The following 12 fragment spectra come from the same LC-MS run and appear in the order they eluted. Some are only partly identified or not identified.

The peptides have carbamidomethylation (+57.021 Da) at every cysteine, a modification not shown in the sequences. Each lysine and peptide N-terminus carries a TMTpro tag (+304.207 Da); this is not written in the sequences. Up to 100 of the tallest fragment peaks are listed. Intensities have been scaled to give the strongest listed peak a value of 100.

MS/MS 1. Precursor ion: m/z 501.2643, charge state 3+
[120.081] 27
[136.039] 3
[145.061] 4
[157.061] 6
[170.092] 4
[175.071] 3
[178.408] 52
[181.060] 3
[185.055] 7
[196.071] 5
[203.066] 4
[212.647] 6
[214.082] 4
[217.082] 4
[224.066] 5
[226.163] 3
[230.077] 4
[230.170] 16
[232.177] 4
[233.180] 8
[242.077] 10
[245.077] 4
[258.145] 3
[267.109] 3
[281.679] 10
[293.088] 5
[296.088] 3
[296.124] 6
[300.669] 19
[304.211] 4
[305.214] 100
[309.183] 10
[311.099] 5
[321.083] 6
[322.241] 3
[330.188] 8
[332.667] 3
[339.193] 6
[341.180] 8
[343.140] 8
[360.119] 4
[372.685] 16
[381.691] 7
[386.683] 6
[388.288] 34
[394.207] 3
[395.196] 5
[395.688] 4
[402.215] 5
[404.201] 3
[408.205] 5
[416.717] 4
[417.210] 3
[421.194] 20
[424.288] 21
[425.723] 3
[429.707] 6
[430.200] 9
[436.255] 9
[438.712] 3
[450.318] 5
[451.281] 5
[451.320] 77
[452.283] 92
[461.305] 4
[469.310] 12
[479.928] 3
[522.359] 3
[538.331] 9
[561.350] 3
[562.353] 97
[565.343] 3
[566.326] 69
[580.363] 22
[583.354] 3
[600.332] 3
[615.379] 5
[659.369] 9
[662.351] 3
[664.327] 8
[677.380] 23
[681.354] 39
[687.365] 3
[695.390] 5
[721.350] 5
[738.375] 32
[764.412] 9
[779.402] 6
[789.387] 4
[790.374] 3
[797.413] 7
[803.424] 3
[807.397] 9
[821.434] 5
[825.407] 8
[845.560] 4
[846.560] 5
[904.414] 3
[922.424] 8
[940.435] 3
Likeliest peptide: FNDGSD(-18.01)EK
Conf.: 45%
Alternative assignments: FNDGS(-18.01)DEK, 35%; FNDGSDE(-18.01)K, 10%
Assignments for the leading candidate:
immonium F 120.08
int GS 145.06
int SD(-18.01)-CO 157.06
int SD(-18.01) 185.06
int GSD(-18.01)-H2O 224.07
y1++ 226.16
int ND 230.08
int GSD(-18.01) 242.08
y2-H2O++ 281.68
tag ion 305.21
y3-H2O++ 330.19
y3++ 339.19
y5-H2O++ 402.22
a1 424.29
y1 451.32
b1 452.28
a2 538.33
y2-H2O 562.35
b2 566.33
y2 580.36
y3-H2O 659.37
b3-NH3 664.33
y3 677.38
b3 681.35
b4-NH3 721.35
b4 738.38
y4 764.41
a5 797.41
y5-H2O 803.42
b5-H2O 807.40
y5 821.43
b5 825.41
b6-H2O 904.41
b6 922.42

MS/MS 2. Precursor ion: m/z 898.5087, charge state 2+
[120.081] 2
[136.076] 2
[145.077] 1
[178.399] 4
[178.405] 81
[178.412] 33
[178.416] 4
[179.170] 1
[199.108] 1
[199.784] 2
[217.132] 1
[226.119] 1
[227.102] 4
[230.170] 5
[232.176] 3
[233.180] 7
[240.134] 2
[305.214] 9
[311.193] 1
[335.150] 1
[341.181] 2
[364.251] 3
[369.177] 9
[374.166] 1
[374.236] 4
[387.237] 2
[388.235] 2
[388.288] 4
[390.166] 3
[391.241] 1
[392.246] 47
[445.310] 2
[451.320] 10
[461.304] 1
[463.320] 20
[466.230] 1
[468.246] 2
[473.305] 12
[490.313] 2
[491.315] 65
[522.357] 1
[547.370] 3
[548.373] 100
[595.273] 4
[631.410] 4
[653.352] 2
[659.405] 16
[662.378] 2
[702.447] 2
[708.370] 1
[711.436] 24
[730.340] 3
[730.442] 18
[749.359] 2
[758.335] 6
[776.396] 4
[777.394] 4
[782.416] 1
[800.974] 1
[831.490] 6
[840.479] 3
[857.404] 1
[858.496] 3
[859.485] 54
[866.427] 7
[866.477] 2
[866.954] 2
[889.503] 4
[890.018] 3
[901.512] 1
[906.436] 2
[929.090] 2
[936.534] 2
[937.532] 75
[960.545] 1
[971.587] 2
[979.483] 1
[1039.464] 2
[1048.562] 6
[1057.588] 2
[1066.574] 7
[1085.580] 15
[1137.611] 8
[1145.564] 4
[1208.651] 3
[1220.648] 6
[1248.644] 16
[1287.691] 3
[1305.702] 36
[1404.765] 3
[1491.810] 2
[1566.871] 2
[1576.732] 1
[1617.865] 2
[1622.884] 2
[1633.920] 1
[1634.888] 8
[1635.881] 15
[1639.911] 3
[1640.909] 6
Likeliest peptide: SVPAAEPEYPK
Conf.: 99%
Alternative assignments: nothing close
Assignments:
immonium Y 136.08
int EP-CO 199.11
int EP 227.10
int PAA 240.13
tag ion 305.21
a1 364.25
int PAAE 369.18
int PEY 390.17
b1 392.25
y1 451.32
a2 463.32
int PAAEP 466.23
b2-H2O 473.31
b2 491.32
y2 548.37
int PAAEPE 595.27
a4 631.41
y9++ 653.35
b4 659.41
a5 702.45
y3 711.44
b5 730.44
a6 831.49
y4 840.48
b6 859.49
precursor-H2O++ 889.50
y5 937.53
y6-H2O 1048.56
a8 1057.59
y6 1066.57
b8 1085.58
y7 1137.61
y8 1208.65
a9 1220.65
b9 1248.64
y9-H2O 1287.69
y9 1305.70
y10 1404.77

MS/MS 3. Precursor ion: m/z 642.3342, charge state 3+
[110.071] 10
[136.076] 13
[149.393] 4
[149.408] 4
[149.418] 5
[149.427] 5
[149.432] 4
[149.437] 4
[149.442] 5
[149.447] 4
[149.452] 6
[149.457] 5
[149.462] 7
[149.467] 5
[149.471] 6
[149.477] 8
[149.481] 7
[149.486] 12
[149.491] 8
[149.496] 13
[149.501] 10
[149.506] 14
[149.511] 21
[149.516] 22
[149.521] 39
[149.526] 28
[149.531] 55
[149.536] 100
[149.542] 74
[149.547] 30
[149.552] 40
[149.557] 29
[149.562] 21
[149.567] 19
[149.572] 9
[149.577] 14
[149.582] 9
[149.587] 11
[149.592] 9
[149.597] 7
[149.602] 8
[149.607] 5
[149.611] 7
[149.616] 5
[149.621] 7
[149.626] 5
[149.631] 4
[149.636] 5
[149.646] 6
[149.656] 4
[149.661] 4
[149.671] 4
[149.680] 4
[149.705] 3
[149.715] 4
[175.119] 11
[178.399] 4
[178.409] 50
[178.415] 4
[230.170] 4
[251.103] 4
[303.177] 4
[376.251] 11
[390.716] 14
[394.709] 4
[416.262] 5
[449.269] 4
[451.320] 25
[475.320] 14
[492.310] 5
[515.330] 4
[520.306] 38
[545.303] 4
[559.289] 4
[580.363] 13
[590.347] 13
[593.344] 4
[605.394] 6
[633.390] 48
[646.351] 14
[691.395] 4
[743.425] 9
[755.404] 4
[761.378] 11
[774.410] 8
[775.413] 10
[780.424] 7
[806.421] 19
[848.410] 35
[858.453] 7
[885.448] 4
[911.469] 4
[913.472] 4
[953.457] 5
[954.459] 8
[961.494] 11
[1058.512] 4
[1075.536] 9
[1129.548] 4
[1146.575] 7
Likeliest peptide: AVDTDM(+15.99)IDYEK isolated at M+1
Conf.: 90%
Alternative assignments: nothing close
Assignments:
immonium Y 136.08
b1 376.25
y1 451.32
b2 475.32
y2 580.36
b3 590.35
b4 691.40
y3 743.43
b5 806.42
y4 858.45
b6 953.46
b6 M+1 954.46

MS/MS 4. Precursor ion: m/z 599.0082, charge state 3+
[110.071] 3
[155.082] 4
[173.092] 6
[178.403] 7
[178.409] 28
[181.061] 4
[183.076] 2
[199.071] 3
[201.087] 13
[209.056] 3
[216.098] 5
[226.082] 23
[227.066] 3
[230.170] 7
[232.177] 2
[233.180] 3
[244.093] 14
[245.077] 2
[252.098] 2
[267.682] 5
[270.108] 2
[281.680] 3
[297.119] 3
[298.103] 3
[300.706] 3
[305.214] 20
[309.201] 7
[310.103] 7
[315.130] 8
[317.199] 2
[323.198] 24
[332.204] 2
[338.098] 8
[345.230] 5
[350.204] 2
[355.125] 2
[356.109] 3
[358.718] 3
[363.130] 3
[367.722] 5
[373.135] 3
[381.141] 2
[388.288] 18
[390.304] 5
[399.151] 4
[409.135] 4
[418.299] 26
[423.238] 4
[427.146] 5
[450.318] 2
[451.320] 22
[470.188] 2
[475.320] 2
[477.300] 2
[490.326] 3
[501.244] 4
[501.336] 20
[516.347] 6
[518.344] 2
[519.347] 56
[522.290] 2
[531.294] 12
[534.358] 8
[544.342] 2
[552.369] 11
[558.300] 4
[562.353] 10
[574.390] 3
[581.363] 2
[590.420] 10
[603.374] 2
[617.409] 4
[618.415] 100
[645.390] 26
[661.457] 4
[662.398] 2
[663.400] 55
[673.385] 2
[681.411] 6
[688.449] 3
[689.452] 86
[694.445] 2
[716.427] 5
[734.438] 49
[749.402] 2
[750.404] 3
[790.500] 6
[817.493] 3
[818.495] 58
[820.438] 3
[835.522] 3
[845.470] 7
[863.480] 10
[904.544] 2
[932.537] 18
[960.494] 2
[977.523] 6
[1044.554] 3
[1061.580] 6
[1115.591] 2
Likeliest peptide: no confident match

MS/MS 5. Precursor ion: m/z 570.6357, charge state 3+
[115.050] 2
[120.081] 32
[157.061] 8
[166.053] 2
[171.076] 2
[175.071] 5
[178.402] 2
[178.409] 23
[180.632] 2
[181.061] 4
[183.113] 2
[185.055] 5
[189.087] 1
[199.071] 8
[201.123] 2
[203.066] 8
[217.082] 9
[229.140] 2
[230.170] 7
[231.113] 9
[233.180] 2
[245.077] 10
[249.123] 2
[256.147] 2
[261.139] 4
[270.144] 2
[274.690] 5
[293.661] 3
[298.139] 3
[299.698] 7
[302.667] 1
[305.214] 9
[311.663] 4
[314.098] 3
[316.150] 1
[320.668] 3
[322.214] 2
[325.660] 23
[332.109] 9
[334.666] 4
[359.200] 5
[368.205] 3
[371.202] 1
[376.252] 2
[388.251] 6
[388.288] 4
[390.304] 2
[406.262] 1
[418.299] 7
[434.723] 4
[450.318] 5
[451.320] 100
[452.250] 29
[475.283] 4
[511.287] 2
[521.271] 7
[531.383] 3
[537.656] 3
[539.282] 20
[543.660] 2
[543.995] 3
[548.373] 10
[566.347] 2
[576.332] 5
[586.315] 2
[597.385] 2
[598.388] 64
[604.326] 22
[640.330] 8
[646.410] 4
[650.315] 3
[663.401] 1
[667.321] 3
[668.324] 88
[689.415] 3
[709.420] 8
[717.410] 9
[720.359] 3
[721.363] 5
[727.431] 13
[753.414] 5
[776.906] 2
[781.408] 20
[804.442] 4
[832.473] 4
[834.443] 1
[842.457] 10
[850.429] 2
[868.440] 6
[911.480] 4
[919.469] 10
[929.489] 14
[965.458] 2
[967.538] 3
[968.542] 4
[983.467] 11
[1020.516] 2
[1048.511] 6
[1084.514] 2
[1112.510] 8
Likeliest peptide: M(+15.99)SEISDEFK
Conf.: 99%
Alternative assignments: nothing close
Assignments:
immonium F 120.08
int SD-CO 175.07
int IS-H2O 183.11
int SD-H2O 185.06
int SE-CO 189.09
int SE-H2O 199.07
int IS 201.12
int SD 203.07
int SE 217.08
int DE 245.08
int ISD-H2O 298.14
y2++ 299.70
tag ion 305.21
int SDE-H2O 314.10
int ISD 316.15
int SDE 332.11
y1 451.32
b1 452.25
b2-CH4SO 475.28
a2 511.29
b2-H2O 521.27
b2 539.28
y7++ 586.32
y2 598.39
b3-CH4SO 604.33
a3 640.33
b3-H2O 650.32
b3 668.32
y3-H2O 709.42
b4-CH4SO 717.41
y3 727.43
a4 753.41
b4 781.41
b5-CH4SO 804.44
y4 842.46
b5-H2O 850.43
b5 868.44
y5-H2O 911.48
b6-CH4SO 919.47
y5 929.49
b6-H2O 965.46
b6 983.47
b7-CH4SO 1048.51
a7 1084.51
b7 1112.51

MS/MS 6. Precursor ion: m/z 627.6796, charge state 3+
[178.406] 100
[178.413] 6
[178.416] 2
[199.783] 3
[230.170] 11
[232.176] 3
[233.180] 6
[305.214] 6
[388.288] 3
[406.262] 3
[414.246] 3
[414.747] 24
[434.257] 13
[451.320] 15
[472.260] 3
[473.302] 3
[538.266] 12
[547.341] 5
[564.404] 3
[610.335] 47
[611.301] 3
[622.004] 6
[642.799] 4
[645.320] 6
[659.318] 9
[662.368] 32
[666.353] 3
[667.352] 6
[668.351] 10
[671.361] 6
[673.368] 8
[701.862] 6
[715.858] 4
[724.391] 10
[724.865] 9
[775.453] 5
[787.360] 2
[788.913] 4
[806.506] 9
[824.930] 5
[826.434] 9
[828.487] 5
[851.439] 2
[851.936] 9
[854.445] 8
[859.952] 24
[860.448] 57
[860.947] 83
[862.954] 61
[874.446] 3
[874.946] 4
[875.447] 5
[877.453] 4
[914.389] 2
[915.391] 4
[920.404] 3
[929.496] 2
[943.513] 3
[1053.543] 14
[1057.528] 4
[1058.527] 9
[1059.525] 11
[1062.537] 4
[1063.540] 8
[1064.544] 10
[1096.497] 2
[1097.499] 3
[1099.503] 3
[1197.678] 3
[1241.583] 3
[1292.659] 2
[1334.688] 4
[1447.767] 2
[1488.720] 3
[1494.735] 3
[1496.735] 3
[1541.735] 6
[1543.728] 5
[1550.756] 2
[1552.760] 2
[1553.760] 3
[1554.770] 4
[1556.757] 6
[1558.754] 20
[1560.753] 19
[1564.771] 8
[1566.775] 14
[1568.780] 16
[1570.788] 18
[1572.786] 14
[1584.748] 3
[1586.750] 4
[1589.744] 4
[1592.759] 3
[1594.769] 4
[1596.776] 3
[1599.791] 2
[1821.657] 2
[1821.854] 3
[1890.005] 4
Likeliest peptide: not identified

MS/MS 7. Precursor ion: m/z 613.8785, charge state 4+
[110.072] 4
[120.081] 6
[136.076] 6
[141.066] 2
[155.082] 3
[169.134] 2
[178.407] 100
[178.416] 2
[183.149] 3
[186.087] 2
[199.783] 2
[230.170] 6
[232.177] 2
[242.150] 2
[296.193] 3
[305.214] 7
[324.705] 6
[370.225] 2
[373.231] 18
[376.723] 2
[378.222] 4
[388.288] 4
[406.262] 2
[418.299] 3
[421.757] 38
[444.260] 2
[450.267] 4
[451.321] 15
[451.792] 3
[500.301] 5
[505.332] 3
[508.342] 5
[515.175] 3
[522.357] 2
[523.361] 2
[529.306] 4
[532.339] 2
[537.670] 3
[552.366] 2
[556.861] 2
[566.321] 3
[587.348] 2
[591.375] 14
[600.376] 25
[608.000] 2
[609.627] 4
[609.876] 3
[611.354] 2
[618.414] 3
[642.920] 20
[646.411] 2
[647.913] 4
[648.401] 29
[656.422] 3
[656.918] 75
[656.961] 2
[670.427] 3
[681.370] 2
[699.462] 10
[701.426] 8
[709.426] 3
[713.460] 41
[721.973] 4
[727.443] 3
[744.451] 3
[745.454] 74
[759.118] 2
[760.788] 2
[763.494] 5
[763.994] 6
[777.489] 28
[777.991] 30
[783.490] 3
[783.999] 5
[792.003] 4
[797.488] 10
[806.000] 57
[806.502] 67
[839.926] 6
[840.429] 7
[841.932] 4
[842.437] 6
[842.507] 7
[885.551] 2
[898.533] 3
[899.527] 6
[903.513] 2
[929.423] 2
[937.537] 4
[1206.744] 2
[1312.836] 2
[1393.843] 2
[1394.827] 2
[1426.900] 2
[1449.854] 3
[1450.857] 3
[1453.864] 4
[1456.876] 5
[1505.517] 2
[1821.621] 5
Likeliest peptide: TVLQRPLSLIQGPPGT(-18.01)GK
Conf.: 90%
Alternative assignments: nothing close
Assignments:
int GT(-18.01) 141.07
int GP 155.08
int QG 186.09
int LQ 242.15
y3++ 296.19
tag ion 305.21
y4++ 324.71
y5++ 373.23
b1 406.26
y6++ 421.76
y7++ 450.27
y1 451.32
b5++ 451.79
b2 505.33
y2 508.34
b7++ 556.86
y3 591.38
b8++ 600.38
precursor-NH3++++ 609.63
precursor-NH3++++ M+1 609.88
b3 618.41
b9-H2O++ 647.91
y4 648.40
b9++ 656.92
b10++ 713.46
y12++ 727.44
y5 745.45
b11++ 777.49
b11++ M+1 777.99
b12-NH3++ 797.49
b12++ 806.00
b12++ M+1 806.50
y6 842.51
b5-NH3 885.55
y7 899.53
b9 1312.84
y12 1453.86

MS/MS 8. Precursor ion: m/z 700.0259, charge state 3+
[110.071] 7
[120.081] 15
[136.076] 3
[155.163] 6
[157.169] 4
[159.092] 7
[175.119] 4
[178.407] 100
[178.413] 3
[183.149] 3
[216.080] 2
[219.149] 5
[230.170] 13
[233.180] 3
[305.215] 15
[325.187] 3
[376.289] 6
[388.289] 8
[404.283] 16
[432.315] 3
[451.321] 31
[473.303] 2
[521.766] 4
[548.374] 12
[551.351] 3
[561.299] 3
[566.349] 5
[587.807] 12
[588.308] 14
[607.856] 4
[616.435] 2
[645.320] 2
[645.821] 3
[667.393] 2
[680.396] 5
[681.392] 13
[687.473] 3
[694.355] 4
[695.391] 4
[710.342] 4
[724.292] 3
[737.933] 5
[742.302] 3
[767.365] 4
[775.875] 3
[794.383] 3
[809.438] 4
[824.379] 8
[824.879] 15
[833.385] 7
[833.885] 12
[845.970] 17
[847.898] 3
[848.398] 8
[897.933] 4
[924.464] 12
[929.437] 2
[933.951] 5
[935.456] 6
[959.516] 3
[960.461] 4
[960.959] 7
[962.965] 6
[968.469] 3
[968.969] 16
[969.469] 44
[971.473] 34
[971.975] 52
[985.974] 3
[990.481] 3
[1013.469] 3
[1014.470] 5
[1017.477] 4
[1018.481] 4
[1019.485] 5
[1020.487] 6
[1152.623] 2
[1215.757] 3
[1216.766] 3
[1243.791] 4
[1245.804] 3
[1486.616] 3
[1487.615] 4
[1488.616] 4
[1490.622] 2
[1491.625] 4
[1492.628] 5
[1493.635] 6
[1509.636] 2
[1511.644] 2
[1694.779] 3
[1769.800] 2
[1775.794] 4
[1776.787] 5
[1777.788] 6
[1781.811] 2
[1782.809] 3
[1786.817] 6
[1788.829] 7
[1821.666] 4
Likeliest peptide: VFEEDALSWEDK, carrying a sodium ion in place of a proton (+21.982 Da) at an undetermined site
Conf.: 90%
Alternative assignments: nothing close
Assignments:
immonium F 120.08
immonium W 159.09
tag ion 305.22
a1 376.29
b1 404.28
y1 451.32
b2 551.35
y2 566.35
y7++ 587.81
y7++ M+1 588.31
y8++ 645.32
y8++ M+1 645.82
b3 680.40
precursor-NH3+++ 694.36
b4 809.44
y11++ 847.90
b5 924.46
y5 990.48
y11 1694.78

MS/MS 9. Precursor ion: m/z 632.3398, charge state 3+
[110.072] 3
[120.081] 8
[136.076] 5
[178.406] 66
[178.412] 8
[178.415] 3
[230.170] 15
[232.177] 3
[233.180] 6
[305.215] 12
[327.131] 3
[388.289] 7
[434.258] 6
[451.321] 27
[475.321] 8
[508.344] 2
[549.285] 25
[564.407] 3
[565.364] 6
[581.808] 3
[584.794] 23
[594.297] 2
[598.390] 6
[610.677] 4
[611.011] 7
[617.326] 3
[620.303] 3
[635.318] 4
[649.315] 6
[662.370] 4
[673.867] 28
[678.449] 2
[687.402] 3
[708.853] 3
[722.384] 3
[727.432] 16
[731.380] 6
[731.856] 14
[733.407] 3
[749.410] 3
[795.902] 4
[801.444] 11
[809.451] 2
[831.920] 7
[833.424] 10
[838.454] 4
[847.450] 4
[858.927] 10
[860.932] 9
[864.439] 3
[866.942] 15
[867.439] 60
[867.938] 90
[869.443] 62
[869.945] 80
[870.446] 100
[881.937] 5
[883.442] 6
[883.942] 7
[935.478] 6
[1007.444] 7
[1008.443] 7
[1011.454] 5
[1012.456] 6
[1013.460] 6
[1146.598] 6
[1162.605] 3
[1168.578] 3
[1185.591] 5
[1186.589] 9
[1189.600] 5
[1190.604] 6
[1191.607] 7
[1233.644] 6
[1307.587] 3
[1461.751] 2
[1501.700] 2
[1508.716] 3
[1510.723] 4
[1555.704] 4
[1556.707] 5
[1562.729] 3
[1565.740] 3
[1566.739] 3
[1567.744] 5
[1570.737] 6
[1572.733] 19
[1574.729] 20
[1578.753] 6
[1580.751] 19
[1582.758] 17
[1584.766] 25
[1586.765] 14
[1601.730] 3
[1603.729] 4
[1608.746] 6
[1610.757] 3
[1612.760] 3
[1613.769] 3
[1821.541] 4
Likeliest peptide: EDIANLADEFK with a sodium ion in place of a proton (+21.982 Da) (unlocalised)
Conf.: 40%
Alternative assignments: nothing close
Assignments:
immonium F 120.08
tag ion 305.22
b1 434.26
y1 451.32
b2 549.29
y7++ 581.81
y2 598.39
y8++ 617.33
b3 662.37
y9++ 673.87
y3 727.43
y10++ 731.38
b4 733.41
b5 847.45
y4 864.44
y5 935.48
y7 1162.61
b8 1168.58
y8 1233.64
y10 1461.75

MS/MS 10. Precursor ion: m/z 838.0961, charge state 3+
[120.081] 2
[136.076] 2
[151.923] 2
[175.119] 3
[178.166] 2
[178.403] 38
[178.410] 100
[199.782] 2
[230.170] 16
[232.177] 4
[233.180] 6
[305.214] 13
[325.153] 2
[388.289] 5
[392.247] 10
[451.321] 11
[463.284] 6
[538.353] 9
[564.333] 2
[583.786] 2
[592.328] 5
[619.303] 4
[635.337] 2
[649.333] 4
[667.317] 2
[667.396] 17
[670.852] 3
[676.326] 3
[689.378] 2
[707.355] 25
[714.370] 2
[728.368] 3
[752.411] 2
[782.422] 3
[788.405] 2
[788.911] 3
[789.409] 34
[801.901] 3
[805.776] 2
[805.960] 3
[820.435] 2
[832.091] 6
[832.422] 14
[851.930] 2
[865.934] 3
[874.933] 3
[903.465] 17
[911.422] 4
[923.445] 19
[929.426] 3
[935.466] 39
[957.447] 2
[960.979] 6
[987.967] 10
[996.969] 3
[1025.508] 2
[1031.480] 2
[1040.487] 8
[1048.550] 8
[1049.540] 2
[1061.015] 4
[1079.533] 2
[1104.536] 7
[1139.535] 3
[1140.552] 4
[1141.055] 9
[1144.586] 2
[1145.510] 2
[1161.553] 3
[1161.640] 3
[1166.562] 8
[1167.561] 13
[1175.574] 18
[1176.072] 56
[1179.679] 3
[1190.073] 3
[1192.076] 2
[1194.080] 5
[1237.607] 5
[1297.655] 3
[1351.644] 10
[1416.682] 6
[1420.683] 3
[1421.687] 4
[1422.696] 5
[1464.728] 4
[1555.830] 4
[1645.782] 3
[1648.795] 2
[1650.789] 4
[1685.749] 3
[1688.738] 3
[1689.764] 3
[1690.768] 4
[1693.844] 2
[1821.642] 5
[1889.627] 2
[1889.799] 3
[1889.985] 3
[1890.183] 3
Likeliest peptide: SAEDLDLLNASFQDESK with a sodium ion in place of a proton (+21.982 Da) (unlocalised)
Conf.: 90%
Alternative assignments: nothing close
Assignments:
immonium F 120.08
tag ion 305.21
b1 392.25
y1 451.32
b2 463.28
y2 538.35
a3 564.33
y7++ 583.79
b3 592.33
y8++ 619.30
y9-H2O++ 667.32
y3 667.40
y9++ 676.33
b4 707.36
y11++ 789.41
b5 820.44
precursor-H2O+++ 832.09
precursor-NH3+++ 832.42
y13++ 903.47
b6 935.47
y14++ 960.98
y15++ 1025.51
b7 1048.55
y16++ 1061.02
y6 1079.53
b8 1161.64
y7 1166.56
y8 1237.61
y9 1351.64
y10 1464.73

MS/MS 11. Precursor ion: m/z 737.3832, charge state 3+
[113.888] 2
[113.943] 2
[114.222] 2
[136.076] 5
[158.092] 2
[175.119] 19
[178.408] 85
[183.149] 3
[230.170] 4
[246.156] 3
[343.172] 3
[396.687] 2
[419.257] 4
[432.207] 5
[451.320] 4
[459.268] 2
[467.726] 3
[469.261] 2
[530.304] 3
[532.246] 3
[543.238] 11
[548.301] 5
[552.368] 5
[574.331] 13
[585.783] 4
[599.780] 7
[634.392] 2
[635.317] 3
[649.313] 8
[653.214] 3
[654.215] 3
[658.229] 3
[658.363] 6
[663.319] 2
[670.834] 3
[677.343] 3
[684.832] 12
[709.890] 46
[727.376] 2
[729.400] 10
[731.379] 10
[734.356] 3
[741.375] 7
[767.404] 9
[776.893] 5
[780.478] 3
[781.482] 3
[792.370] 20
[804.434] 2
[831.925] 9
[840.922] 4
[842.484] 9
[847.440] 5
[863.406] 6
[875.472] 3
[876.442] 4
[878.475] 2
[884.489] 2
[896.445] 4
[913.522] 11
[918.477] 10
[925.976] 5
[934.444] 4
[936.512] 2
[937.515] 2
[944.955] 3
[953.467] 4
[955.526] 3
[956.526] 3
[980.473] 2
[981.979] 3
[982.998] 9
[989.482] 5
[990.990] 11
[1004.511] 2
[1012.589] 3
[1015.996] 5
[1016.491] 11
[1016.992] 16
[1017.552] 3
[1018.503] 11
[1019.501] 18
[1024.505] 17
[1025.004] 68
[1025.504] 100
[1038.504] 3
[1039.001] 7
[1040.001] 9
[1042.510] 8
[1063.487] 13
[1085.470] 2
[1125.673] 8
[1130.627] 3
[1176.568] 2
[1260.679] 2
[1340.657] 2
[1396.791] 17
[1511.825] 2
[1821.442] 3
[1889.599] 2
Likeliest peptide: NEEDAAELVALAQAVNAR with a sodium ion in place of a proton (+21.982 Da) (unlocalised)
Conf.: 90%
Alternative assignments: nothing close
Assignments:
y1-NH3 158.09
y1 175.12
y2 246.16
y3-NH3 343.17
b1 419.26
y4 459.27
y5 530.30
b2 548.30
y6 658.36
b3 677.34
y14++ 709.89
y7 729.40
precursor-H2O+++ 731.38
y15++ 767.40
b4 792.37
y16++ 831.93
y8 842.48
b5 863.41
y17++ 896.45
y9 913.52
b6 934.44
y10 1012.59
b7 1085.47
y11 1125.67

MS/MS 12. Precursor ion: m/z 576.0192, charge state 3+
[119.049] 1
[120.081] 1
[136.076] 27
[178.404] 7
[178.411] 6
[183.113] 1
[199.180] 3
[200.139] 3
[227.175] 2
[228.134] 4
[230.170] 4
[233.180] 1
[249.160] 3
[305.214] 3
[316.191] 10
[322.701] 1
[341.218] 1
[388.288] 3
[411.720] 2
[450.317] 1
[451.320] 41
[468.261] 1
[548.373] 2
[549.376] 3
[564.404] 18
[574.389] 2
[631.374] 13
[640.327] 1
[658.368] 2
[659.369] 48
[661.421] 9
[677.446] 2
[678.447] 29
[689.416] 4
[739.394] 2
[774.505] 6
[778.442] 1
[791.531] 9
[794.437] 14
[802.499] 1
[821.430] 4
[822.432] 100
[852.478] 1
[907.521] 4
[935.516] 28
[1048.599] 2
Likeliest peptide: S(-18.01)DGIYIINLK
Conf.: 45%
Alternative assignments: SD(-18.01)GIYIINLK, 40%
Assignments for the leading candidate:
immonium Y 136.08
int II-CO 199.18
int IN-CO 200.14
int II 227.18
int IN 228.13
tag ion 305.21
int IIN 341.22
y1 451.32
y2 564.40
a4 631.37
b4 659.37
y3-NH3 661.42
y3 678.45
y4-NH3 774.51
y4 791.53
a5 794.44
b5 822.43
a6 907.52
b6 935.52
b7 1048.60

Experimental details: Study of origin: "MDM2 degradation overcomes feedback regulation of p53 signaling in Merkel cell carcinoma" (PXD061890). Taxonomy: Homo sapiens. The peptides result from digestion with trypsin. Run on Orbitrap Fusion Lumos, fragmented with HCD.